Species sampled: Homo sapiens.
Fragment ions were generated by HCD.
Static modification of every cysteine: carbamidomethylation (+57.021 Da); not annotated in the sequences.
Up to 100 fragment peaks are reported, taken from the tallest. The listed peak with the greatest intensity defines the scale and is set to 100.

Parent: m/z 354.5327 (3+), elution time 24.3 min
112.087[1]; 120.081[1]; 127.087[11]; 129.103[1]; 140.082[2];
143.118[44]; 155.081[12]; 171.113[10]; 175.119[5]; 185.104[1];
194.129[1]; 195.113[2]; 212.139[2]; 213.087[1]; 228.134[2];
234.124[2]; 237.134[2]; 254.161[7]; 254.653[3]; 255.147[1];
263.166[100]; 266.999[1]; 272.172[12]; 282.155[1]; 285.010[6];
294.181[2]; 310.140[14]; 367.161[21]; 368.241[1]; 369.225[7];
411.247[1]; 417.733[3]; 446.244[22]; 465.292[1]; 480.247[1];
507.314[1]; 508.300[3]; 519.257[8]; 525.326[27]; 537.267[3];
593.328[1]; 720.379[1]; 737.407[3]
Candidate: GLGPPDPRPR, 0.99
Formula: C46H76N16O13 | Mass error: -1.4 ppm | Intensity explained: 90% | Species: Homo sapiens | Neutral mass: 1060.576 Da | Stretches of unproven order: G1-L2, P5-D6, P7-R8
Ions assigned:
263.166 y4++
143.118 a2
525.326 y4
446.244 y8++
367.161 int(GPPD)
310.140 int(PPD)
155.081 int(GP)
272.172 y2
127.087 int(GP-CO)
171.113 b2
519.257 b6-H2O
254.161 y2-H2O
175.119 y1
417.733 y7++
508.300 y4-NH3
254.653 y4-NH3++
737.407 y6
537.267 b6
228.134 b3
195.113 int(PP)
720.379 y6-NH3
213.087 int(PD)
507.314 y4-H2O
411.247 y3-NH3
112.087 Imm-R-NH3
255.147 y2-NH3